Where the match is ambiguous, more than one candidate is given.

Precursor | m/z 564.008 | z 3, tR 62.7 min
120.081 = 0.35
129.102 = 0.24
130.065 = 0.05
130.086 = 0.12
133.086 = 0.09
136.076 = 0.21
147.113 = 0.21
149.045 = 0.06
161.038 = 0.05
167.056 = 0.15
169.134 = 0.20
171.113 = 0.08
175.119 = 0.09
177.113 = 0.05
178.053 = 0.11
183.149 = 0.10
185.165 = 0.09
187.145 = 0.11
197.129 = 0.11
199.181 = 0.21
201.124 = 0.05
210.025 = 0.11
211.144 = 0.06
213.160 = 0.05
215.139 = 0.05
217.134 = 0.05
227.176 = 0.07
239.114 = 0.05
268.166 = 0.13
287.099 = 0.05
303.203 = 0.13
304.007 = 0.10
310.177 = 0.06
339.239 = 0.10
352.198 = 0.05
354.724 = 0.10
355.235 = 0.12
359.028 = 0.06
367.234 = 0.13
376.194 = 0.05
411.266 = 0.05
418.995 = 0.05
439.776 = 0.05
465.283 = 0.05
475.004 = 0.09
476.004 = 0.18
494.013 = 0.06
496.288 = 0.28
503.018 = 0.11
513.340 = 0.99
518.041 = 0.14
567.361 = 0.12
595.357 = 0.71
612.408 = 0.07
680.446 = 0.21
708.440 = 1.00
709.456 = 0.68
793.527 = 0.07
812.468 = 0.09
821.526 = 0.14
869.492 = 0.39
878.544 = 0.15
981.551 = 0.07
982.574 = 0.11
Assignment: RPLEVLLGCPVPLGVK, probability 99%
PTMs: none
Calculated mass: 1689.0011 Da
Explained intensity: 74%
Cleavages seen: 10 of 15
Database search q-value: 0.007
Protein match: NACHT, LRR and PYD domains-containing protein 5 (NLRP5, P59047)
Location: 647-662
Taxon: Homo sapiens
Precursor neutral mass: 1689.002 Da
Labelled peaks: 147.11 is y1 | 303.20 is y3 | 513.34 is y5 | 612.41 is y6 | 709.46 is y7 | 355.24 is y7^2 | 812.47 is y8 | 869.49 is y9 | 982.57 is y10 | 496.29 is b4 | 595.36 is b5 | 708.44 is b6 | 354.72 is b6^2 | 821.53 is b7 | 411.27 is b7^2 | 878.54 is b8 | 439.78 is b8^2 | 981.55 is b9 | 129.10 is y1-H2O | 130.09 is y1-NH3 | 175.12 is b3-H2O^2 | 567.36 is a5 | 680.45 is a6 | 793.53 is a7 | 161.04 is internal GC | 169.13 is internal PV-CO | 171.11 is internal LG | 183.15 is internal PL-CO | 185.17 is internal VL-CO | 197.13 is internal PV | 199.18 is internal LL-CO | 211.14 is internal PL | 213.16 is internal VL | 227.18 is internal LL | 268.17 is internal PLG | 367.23 is internal VPLG

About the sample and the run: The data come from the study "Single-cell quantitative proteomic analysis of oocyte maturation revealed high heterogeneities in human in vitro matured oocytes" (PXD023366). The sample is from Homo sapiens. Recorded for this sample: material: oocyte (single cell); time: germinal vesicle stage; treatment: none (immature). The enzyme used for digestion was trypsin. Mass spectrometer: Q Exactive HF. Fragmentation method: HCD.